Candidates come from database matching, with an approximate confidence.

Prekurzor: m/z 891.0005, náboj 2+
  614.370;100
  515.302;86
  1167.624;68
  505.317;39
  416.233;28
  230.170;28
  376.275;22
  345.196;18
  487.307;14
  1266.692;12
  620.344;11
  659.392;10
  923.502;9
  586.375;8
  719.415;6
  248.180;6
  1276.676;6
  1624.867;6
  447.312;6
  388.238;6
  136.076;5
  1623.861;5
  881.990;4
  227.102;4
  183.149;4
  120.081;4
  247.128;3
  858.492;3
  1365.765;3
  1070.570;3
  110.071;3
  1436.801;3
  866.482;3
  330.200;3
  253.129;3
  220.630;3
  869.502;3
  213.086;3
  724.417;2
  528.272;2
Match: [TMT6plex]-DAVVPFGFVDEK[TMT6plex] - very strong
Elemental formula: C78[13C]8H131N15[15N]2O23
Monoisotopic mass: 1779.9813 Da
Intensity explained: 88%
Backbone bonds with an ion: 11 of 11
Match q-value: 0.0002
Protein: Amino acid ABC transporter substrate-binding protein (DQK91_12575, A0A6P1ZHA6)
Residues: 42-53
Neutral mass: 1779.986 Da
Order not shown by the fragments: none
Fragment matches:
376.28 y1
505.32 y2
620.34 y3
719.42 y4
866.48 y5
923.50 y6
1070.57 y7
1167.62 y8
1266.69 y9
1365.77 y10
1436.80 y11
345.20 b1
416.23 b2
515.30 b3
614.37 b4
858.49 b6
1276.68 b10
388.24 a2
487.31 a3
586.38 a4
881.99 parent-H2O++
120.08 imm. F
230.17 tag ion

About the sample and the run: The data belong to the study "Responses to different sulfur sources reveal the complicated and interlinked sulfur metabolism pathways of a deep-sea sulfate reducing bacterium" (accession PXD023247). Sample species: Oceanidesulfovibrio marinus. Experimental condition: run type: fraction series; strain: CS1; material: cells. Digest: trypsin. The instrument was Q Exactive Plus, and the fragmentation method was HCD.